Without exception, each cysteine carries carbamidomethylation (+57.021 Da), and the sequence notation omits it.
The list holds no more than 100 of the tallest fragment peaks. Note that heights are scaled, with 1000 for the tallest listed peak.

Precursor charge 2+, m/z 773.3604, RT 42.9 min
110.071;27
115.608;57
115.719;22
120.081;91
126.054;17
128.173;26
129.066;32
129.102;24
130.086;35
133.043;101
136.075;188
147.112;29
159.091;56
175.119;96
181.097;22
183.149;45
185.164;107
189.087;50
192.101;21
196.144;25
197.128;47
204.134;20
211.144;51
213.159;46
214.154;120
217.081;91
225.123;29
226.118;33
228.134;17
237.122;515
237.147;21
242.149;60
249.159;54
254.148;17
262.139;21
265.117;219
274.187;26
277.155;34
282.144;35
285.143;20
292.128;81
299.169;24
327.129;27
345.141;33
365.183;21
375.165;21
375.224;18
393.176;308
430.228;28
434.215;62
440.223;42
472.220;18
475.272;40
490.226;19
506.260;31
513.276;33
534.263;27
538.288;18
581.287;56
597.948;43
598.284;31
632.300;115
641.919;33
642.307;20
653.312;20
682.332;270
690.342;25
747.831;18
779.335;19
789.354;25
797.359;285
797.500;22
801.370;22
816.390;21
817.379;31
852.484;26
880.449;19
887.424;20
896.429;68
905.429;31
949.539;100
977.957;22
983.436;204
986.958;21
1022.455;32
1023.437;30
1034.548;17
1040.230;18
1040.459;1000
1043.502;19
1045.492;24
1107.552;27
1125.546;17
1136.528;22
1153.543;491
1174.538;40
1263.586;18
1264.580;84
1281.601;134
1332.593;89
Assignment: TYQIGWDTFCVR [99%]
Molecular formula: C70H100N18O20S; Monoisotopic mass: 1544.7082 Da; Bonds covered: 10 of 11; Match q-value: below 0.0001; Precursor neutral mass: 1544.706 Da; Order taken from the database: T1-Y2
Interpreted peaks: 120.081 is imm(F); 133.043 is imm(C(cam)); 136.075 is imm(Y); 159.091 is imm(W); 175.119 is y1; 189.087 is int. DT-28; 214.154 is int. QI-28; 217.081 is int. DT; 237.122 is a2; 242.149 is int. QI; 265.117 is b2; 274.187 is y2; 292.128 is int. YQ; 299.169 is int. QIG; 365.183 is a3; 375.165 is b3-18; 393.176 is b3; 434.215 is y3; 472.220 is int. IGWD; 506.260 is b4; 581.287 is y4; 632.300 is y10-18(2+); 682.332 is y5; 797.359 is y6; 983.436 is y7; 1022.455 is y8-18; 1023.437 is y8-17; 1040.459 is y8; 1153.543 is y9; 1263.586 is y10-18; 1264.580 is y10-17; 1281.601 is y10

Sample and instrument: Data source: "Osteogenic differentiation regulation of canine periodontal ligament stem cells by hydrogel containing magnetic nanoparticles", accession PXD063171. The sample was prepared from Canis lupus lupus. Sample conditions: material: periodontal ligament stem cells. Proteins were subjected to digestion with trypsin. Instrument = Q Exactive.